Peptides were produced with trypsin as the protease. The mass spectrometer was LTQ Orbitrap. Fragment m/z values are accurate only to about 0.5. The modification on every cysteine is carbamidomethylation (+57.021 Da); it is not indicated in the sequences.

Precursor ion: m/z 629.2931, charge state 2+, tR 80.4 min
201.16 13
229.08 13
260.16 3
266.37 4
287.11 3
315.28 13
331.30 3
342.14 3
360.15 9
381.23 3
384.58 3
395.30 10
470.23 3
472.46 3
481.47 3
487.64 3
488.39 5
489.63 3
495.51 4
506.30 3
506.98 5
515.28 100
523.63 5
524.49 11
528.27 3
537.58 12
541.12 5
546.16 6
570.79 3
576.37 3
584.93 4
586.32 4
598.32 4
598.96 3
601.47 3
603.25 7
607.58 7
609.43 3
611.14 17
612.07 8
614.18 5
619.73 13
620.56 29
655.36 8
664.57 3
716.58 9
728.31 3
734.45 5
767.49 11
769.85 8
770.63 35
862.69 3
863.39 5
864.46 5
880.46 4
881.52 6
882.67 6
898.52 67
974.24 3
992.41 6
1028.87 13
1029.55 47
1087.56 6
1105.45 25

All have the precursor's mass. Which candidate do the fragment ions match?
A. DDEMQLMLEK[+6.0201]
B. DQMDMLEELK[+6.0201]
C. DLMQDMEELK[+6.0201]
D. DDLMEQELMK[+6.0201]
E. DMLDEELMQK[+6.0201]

Answer: C
Per candidate, the matched b and y ions number 7 for A, 8 for B, 16 for C, 2 for D and 4 for E.

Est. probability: 99%
Peak identities: 515.28 y8++ | 898.52 y7+ | 1029.55 y8+ | 770.63 y6+ | 620.56 parent-H2O++ | 1105.45 b9+ | 229.08 b2+ | 201.16 a2+ | 524.49 y4+ | 395.30 y3+ | 360.15 b3+ | 655.36 y5+ | 603.25 b5+ | 992.41 b8+ | 1087.56 b9-H2O+ | 881.52 y7-NH3+ | 734.45 b6+ | 488.39 b4+ | 863.39 b7+ | 880.46 y7-H2O+ | 586.32 b5-NH3+ | 266.37 y2+ | 470.23 b4-H2O+ | 342.14 b3-H2O+